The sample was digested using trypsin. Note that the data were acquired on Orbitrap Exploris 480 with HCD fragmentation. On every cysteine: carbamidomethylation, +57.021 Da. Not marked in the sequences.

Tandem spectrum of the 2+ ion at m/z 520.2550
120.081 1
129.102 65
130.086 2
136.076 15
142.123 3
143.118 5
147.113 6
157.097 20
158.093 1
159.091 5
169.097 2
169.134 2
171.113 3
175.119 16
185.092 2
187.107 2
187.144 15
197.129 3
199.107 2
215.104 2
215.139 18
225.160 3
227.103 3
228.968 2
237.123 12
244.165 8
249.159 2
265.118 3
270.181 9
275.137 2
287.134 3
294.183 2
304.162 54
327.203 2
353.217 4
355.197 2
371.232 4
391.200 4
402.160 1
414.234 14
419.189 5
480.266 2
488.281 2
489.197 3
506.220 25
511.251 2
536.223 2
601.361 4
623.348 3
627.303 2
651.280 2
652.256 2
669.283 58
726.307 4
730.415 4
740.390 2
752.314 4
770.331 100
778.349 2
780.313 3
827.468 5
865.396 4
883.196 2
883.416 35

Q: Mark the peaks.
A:
- 175.119: y1
- 304.162: y2
- 419.189: y3
- 506.220: y4
- 669.283: y5
- 770.331: y6
- 883.416: y7
- 157.097: b2
- 270.181: b3
- 371.232: b4
- 865.396: b8
- 158.093: y1-NH3
- 287.134: y2-NH3
- 402.160: y3-NH3
- 489.197: y4-NH3
- 651.280: y5-H2O
- 652.256: y5-NH3
- 752.314: y6-H2O
- 353.217: b4-H2O
- 129.102: a2
- 511.251: precursor-H2O^2+
- 187.144: int. IT-CO
- 197.129: int. IT-H2O
- 215.139: int. IT
- 237.123: int. TY-CO
- 265.118: int. TY
- 136.076: immonium Y

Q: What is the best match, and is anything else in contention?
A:
#1 GVITYSDER - 99%

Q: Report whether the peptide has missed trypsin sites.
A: Zero.

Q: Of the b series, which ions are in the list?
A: b2, b3, b4 and b8.

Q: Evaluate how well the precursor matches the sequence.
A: We calculate m/z 520.2564, so the error is -2.6 ppm.